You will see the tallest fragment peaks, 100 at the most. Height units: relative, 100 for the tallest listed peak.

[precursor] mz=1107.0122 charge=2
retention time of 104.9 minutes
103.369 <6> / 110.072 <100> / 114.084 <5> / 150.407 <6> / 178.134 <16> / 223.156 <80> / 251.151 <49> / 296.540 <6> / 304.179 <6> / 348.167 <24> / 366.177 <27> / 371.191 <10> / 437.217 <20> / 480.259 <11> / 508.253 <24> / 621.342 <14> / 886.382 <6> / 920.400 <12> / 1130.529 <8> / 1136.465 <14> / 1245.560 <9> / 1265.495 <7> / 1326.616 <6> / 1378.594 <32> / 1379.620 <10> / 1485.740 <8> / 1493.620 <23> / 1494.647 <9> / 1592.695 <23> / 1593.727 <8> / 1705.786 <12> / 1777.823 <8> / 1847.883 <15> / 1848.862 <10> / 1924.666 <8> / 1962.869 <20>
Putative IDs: {"HLDAALVDLESEATRIDDDD": "firm"}
Modifications: none
Calculated monoisotopic mass: 2212.0131 Da
Precursor error: -1.5 ppm
Intensity explained: 84%
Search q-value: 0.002
Source protein: DUF3209 family protein (GOC85_11635, A0A8T5C829)
Location: 59-78
Specificity: one end was not made by the enzyme
Order taken from the database: H1-L2, S11-E12, A13-D20
Assigned peaks:
110.072 → imm H
223.156 → a2
251.151 → b2
348.167 → b3-18
366.177 → b3
371.191 → int. LDAA
437.217 → b4
480.259 → a5
508.253 → b5
621.342 → b6
920.400 → y8
1136.465 → y10
1265.495 → y11
1378.594 → y12
1379.620 → y12 isotope
1493.620 → y13
1494.647 → y13 isotope
1592.695 → y14
1705.786 → y15
1847.883 → y17
1848.862 → y17 isotope
1962.869 → y18

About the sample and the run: The sample comes from Haloferax volcanii. Recorded for this sample: material: cytoplasmic extract, nickel affinity eluate; extract: His6-tag co-affinity isolation, tryptic digest. Digestion: trypsin. Instrument = LTQ Orbitrap Velos; fragmentation = HCD.